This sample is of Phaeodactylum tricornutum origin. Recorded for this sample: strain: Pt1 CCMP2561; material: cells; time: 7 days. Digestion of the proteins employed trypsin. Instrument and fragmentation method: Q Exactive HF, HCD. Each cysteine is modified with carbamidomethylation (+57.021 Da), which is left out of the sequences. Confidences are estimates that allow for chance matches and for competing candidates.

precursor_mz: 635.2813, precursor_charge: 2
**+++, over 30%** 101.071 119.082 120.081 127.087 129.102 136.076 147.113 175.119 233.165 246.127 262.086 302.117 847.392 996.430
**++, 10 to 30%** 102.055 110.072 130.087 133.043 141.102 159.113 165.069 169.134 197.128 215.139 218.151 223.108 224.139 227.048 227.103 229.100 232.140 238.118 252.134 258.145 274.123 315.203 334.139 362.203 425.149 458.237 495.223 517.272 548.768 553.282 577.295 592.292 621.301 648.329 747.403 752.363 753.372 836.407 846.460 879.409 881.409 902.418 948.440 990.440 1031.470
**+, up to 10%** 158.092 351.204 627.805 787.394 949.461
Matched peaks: 175.12 is y1 | 553.28 is y4 | 752.36 is y6 | 881.41 is y7 | 996.43 is y8 | 274.12 is b2 | 158.09 is y1-NH3 | 133.04 is a1 | 246.13 is a2 | 101.07 is immonium Q | 102.06 is immonium E | 136.08 is immonium Y
Interpretation: CLDEAQSYQR [99%]
Elemental formula: C51H80N16O20S
Precursor error: +2.0 ppm
Backbone bonds with an ion: 5 of 9
Observed mass: 1268.548 Da
Residues the ladder does not order: C1-L2, A5-Q6, S7-Q9